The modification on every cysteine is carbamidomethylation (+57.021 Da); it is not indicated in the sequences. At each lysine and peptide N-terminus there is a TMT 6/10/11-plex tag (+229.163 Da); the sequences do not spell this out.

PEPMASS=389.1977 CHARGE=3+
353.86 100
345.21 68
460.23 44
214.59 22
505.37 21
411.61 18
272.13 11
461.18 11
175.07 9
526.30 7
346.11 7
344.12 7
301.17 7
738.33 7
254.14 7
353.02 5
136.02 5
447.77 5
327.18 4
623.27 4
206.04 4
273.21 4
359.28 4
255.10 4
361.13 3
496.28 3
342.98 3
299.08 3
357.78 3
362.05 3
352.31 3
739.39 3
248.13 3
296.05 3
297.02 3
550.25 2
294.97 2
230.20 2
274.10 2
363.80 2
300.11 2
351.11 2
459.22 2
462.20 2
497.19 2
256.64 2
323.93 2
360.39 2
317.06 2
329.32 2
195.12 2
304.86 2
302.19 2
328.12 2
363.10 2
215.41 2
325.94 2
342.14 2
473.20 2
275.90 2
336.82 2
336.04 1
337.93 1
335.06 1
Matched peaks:
175.07 → y1 +R
272.13 → y2 +P
214.59 → y3++ +R
353.86 → y5++ +YD
411.61 → y6++ +D
345.21 → b1 +D
460.23 → b2 +D
623.27 → b3 +Y
738.33 → b4 +D
447.77 → b5++ +R
496.28 → b6++ +P
254.14 → y2-H2O
136.02 → imm. Y
461.18 → b2 13C
739.39 → b4 13C
Peptide: DDYDRPR
Assignment confidence: secure
Modifications: only the fixed ones; Formula: C46[13C]4H77N14[15N]O17; Calculated mass: 1164.5726 Da; Mass error: -1.2 ppm; Bond coverage: 6 of 6; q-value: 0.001; Residues the ladder does not order: none

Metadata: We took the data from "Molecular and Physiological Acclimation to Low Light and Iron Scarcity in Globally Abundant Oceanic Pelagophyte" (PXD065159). The sample was prepared from Pelagomonas calceolata. The study examines how the marine pelagophyte Pelagomonas calceolata acclimates to combined iron and light limitation. Cultures grown at high or low light and iron replete, deplete, or iron-resupplied were sampled at day and night for TMT-labelled proteomics, pooled into five TMT 10-plex sets with internal reference channels and fractionated by high-pH chromatography. The sample: strain: CCMP1756; material: cells; medium: Aquil synthetic seawater; mixed conditions: iron replete, deplete and resupply at high and low light, day and night, plus pooled reference; fraction: 4. For digestion, trypsin was used. Instrument: LTQ Orbitrap Velos, CID. The fragment scans are low resolution (about ±0.5 m/z).